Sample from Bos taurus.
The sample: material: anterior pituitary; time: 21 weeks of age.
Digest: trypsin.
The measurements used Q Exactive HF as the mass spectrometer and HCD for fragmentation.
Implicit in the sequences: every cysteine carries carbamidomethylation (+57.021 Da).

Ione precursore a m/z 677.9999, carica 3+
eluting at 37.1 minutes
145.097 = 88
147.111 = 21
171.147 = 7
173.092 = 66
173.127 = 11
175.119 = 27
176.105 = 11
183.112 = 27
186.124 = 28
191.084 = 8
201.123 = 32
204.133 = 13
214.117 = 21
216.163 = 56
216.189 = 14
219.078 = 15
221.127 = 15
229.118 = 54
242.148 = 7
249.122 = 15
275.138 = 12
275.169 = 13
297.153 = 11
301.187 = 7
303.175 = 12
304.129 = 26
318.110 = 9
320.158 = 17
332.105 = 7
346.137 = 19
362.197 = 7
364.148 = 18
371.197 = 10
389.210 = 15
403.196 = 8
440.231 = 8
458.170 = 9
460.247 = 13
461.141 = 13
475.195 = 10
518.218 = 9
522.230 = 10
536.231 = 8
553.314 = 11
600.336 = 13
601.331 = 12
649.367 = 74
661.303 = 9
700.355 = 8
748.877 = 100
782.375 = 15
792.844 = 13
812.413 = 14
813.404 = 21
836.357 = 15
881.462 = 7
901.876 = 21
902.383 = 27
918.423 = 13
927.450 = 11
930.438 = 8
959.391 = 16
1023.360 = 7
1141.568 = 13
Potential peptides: {"TAFTDPPERVPEAVCSQK": 0.99}
Chemical formula: C87H138N24O30S
Calculated mass: 2030.9731 Da
Precursor error: +2.3 ppm
Intensity explained: 34%
Bonds covered: 9 of 17
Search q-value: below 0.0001
Source protein: Syntrophin beta 1 (SNTB1, F1MDV3)
Measured neutral mass: 2030.978 Da
Order not fixed by the main ion series: T1-A2, T4-D5, P7-V10, P11-V14
Fragment annotation: y13++ 748.877, a2+ 145.097, b2+ 173.092, y1+ 147.111, internal FTD-H2O 346.137, internal FTD 364.148, b3+ 320.158, y8+ 918.423, y2+ 275.169, internal VCSQ 475.195, y4+ 522.230, b5-H2O+ 518.218, y16++ 930.438, y12++ 700.355, b4-H2O+ 403.196, b5+ 536.231, y3+ 362.197